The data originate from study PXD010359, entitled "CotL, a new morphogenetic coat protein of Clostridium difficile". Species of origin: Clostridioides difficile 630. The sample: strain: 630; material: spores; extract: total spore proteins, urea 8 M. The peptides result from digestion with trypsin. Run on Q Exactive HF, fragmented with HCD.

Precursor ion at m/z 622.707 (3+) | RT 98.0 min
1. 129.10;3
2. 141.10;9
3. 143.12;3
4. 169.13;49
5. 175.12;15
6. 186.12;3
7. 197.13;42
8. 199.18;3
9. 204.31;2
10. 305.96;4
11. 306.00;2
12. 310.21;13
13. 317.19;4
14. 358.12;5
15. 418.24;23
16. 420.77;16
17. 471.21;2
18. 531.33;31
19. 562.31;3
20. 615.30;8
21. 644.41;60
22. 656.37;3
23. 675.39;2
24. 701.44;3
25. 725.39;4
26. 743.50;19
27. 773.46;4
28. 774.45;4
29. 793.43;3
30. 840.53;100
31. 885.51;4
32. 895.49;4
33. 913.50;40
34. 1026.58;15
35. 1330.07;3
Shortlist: {"[+57.0215]-KLLEDSLGIPVILTAAR": "tentative, 50%", "K[+57.0215]LLEDSLGIPVILTAAR": "doubtful, 30%"}
The fragments leave the site open.
Measured neutral mass: 1865.099 Da
Peak assignments for the leading candidate:
mz,ion
141.10,b2-H2O^2
169.13,int. PV-CO
175.12,y1
186.12,b1
197.13,int. PV
310.21,int. IPV
317.19,y3
418.24,y4
420.77,y8^2
531.33,y5
644.41,y6
656.37,b5
725.39,b6-H2O
840.53,y8
885.51,a8
895.49,b8-H2O
913.50,b8
1026.58,b9